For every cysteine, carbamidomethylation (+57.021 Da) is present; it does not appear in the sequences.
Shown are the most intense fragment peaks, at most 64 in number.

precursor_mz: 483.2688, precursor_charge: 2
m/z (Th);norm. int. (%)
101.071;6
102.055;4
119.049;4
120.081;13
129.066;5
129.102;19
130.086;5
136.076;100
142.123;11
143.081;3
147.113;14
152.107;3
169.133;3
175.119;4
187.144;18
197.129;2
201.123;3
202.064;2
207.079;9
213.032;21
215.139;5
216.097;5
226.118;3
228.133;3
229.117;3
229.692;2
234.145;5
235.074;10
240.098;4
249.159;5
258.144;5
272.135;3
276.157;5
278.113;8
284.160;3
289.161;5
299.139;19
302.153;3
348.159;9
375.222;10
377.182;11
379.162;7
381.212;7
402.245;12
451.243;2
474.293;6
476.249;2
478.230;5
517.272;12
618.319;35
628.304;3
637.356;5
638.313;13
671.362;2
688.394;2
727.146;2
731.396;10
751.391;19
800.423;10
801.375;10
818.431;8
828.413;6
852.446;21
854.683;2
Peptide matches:
#1 ITNYVVEK	confident
Precursor mass error: +0.1 ppm; Bonds covered: 7 of 7; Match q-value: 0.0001; Neutral mass: 964.523 Da; Residues whose order the peaks leave open: none
Annotated peaks: 102.055 imm. E, 129.102 y1-H2O, 130.086 y1-NH3, 136.076 imm. Y, 147.113 y1, 187.144 a2, 197.129 b2-H2O, 215.139 b2, 258.144 y2-H2O, 276.157 y2, 375.222 y3, 377.182 NYV internal, 379.162 TNY internal, 474.293 y4, 476.249 NYVV internal, 478.230 TNYV internal, 637.356 y5, 852.446 y7

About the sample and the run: The biological material was derived from Danio rerio. Proteolytic enzyme: trypsin. What were the spectra measured on? Q Exactive. Fragment m/z values are singly charged equivalents where a charge could be assigned, and as recorded otherwise.